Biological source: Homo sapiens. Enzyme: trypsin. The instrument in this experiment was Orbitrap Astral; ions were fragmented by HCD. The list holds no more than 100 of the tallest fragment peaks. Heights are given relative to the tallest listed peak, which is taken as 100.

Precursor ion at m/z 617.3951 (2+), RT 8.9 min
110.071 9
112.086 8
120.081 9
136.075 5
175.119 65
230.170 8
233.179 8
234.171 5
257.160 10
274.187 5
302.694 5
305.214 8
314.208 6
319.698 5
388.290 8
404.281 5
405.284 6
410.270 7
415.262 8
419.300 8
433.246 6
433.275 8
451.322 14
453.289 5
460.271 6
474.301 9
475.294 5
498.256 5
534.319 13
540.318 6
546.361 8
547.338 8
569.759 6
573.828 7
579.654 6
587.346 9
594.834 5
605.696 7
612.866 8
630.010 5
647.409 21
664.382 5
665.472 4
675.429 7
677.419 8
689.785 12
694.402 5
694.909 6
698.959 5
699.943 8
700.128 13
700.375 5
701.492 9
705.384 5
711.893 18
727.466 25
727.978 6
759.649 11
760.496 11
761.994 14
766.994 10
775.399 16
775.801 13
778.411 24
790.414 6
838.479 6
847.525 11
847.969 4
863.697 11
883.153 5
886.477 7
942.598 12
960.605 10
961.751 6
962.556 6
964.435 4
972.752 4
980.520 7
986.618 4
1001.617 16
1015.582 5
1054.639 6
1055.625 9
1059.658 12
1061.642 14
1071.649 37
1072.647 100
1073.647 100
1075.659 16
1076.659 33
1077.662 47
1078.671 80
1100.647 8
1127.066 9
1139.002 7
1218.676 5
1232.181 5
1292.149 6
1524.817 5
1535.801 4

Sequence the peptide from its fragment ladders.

The precursor's neutral mass is 1232.776 Da, given m/z 617.3951 and charge 2+.

y ions, from the C-terminus, starting at water plus a proton (19.018):
y1 175.119: +156.101 = R
y2 274.187: +99.068 = V
y4 474.301: +200.114 = a mass that would fit L/I + S, or T + V
The last y ion falls 759.48 short of MH+, which corresponds to unidentified residues

b series, reading in from the N-terminus, initial value a proton (1.007):
b1 433.275: +432.268 = Q with the terminal +304.21
b2 534.319: +101.044 = T
b3 647.409: +113.090 = L/I
b4 760.496: +113.087 = L/I
b5 847.525: +87.029 = S
b6 960.605: +113.080 = L/I
b7 1059.658: +99.053 = V
Delta mass, final b ion to full peptide (MH+ minus water): 156.11 = R

We match the spectrum to (tmtpro)-QTLLSLVR, calculated mass 1232.778 Da. Telling L from I takes more than these masses.

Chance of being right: 0.99
Explained peaks: Imm-R-NH3 = 112.09, y1 = 175.12, y2-NH3 = 257.16, y2 = 274.19, whole tag = 305.21, a1 = 405.28, b1 = 433.28, y4 = 474.30, b2 = 534.32, b3 = 647.41, b4 = 760.50, b5 = 847.53, b6-H2O = 942.60, b6 = 960.61, b7 = 1059.66